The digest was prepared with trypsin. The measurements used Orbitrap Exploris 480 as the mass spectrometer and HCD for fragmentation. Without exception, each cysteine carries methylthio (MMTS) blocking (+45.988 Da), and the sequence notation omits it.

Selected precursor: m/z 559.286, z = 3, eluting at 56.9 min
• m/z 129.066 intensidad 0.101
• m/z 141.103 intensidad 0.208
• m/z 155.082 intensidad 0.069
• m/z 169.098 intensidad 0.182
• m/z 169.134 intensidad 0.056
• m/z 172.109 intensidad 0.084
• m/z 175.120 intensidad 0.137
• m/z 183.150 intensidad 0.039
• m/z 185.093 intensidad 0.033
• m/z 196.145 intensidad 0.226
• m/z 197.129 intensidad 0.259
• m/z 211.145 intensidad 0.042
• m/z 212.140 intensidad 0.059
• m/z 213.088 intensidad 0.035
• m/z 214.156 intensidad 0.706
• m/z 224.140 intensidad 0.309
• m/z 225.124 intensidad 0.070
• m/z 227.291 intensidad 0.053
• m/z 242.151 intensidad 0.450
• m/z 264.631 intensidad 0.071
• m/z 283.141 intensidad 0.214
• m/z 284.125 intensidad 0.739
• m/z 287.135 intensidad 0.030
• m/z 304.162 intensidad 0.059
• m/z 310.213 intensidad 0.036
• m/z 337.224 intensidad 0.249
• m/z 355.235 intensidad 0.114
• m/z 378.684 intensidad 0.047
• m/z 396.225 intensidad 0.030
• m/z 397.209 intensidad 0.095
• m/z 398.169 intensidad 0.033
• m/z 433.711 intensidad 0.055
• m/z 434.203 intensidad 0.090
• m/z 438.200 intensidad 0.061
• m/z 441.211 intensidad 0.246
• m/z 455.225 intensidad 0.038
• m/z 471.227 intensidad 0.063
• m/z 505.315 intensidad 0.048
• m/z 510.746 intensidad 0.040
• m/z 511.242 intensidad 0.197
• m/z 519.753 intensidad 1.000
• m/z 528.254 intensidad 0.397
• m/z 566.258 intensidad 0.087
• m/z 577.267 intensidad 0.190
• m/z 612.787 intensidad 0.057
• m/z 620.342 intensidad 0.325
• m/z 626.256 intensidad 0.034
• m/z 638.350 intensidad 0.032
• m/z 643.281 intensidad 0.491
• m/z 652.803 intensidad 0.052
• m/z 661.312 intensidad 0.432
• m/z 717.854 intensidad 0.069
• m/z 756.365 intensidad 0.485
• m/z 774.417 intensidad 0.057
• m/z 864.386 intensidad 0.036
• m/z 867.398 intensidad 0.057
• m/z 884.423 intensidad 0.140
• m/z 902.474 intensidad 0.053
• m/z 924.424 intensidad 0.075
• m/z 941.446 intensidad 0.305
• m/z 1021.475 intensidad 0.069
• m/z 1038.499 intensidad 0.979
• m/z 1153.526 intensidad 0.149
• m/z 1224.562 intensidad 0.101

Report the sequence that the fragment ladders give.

Taking the precursor at m/z 559.286 with its charge of 3+, we get a neutral mass of 1674.836 Da.

y ions, from the C-terminus, starting at water plus a proton (19.018):
y1 175.120: +156.102 = R
y2 304.162: +129.042 = E
y4 528.254: +224.092 = a mass that would fit H + S
y5 643.281: +115.027 = D
y6 756.365: +113.084 = L/I
y7 884.423: +128.058 = Q
y8 941.446: +57.023 = G
y9 1038.499: +97.053 = P
y10 1153.526: +115.027 = D
y11 1224.562: +71.036 = A
Delta (MH+ - last y): 451.28 = residues not identified by this step

Take a proton (1.007) as the start and read the b series from the N-terminus:
b2 242.151: +241.144 = a mass that would fit L/I + Q
b3 355.235: +113.084 = L/I
b? 638.350: +283.115 = a mass that would fit P + W

From b 355.235, y 1224.562 and the neutral mass: 97.05 = P

So far the sequence reads [241.144 Da]LPADPGQLD[224.092 Da]ER, with masses in place of the unread parts. L = Leu or Ile.

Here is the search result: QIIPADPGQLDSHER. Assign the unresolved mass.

Gap 241.144 -> QI (241.143)
Gap 224.092 -> SH (224.091)
Its calculated mass is 1674.833 Da, and the precursor gives 1674.836.

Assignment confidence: confident
Peak annotations:
519.75 → y(9)^2+
1038.50 → y(9)
284.13 → int(PAD)
214.16 → a(2)
643.28 → y(5)
756.37 → y(6)
242.15 → b(2)
661.31 → y(12)^2+
528.25 → y(4)
620.34 → b(6)-H2O
224.14 → b(2)-H2O
941.45 → y(8)
337.22 → b(3)-H2O
441.21 → y(12)^3+
283.14 → int(PGQ)
141.10 → int(PA-CO)
511.24 → y(9)-NH3^2+
577.27 → y(10)^2+
169.10 → int(PA)
1153.53 → y(10)
884.42 → y(7)
175.12 → y(1)
355.24 → b(3)
1224.56 → y(11)
397.21 → int(IPAD)
434.20 → y(7)-NH3^2+
566.26 → int(PADPGQ)
924.42 → y(8)-NH3
264.63 → y(4)^2+
225.12 → b(2)-NH3
717.85 → y(13)^2+
155.08 → int(PG)
1021.48 → y(9)-NH3
471.23 → y(8)^2+
438.20 → int(PADPG)
304.16 → y(2)
612.79 → y(11)^2+
867.40 → y(7)-NH3
774.42 → b(8)-H2O
433.71 → y(7)-H2O^2+
902.47 → b(9)-H2O
652.80 → y(12)-NH3^2+
505.32 → b(5)-H2O
378.68 → y(6)^2+
211.15 → int(IP)
510.75 → y(9)-H2O^2+
183.15 → int(IP-CO)
213.09 → int(DP)
626.26 → y(5)-NH3
398.17 → int(DPGQ)
185.09 → int(DP-CO)
638.35 → b(6)
287.14 → y(2)-NH3
396.23 → int(PGQL)